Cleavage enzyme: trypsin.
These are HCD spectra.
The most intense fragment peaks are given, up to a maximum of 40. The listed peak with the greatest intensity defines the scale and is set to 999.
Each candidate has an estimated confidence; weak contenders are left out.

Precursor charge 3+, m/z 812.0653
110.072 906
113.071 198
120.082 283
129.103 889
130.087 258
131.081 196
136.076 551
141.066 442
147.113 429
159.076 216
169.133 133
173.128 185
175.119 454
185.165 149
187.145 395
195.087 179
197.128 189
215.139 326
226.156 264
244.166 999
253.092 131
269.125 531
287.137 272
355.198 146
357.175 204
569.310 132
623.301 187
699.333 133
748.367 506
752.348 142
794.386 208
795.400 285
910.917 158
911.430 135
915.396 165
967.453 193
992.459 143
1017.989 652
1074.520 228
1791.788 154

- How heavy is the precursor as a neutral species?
  That works out to 2433.174 Da: (m/z − 1.00728) × 3.

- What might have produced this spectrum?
  GTQITLYLRDDDKYEYSEPK
Probability: 0.99
Close rivals: n/a

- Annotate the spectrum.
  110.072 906 none
113.071 198 none
120.082 283 none
129.103 889 y1-H2O
130.087 258 y1-NH3
131.081 196 a2
136.076 551 immonium Y
141.066 442 b2-H2O
147.113 429 y1
159.076 216 b2
169.133 133 none
173.128 185 none
175.119 454 none
185.165 149 none
187.145 395 int. IT-CO
195.087 179 none
197.128 189 int. IT-H2O
215.139 326 int. IT
226.156 264 y2-H2O
244.166 999 y2
253.092 131 none
269.125 531 b3-H2O
287.137 272 b3
355.198 146 y3-H2O
357.175 204 none
569.310 132 none
623.301 187 y5
699.333 133 none
748.367 506 none
752.348 142 y6
794.386 208 none
795.400 285 none
910.917 158 y14 2+
911.430 135 none
915.396 165 y7
967.453 193 y15 2+
992.459 143 none
1017.989 652 y16 2+
1074.520 228 y17 2+
1791.788 154 none

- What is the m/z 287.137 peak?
  The peak at m/z 287.137 is b3: the first 3 residues (GTQ), charge 1+.

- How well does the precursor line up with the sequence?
  The mass error is +1.7 ppm, as the calculated m/z is 812.0639.

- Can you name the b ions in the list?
  b2 and b3.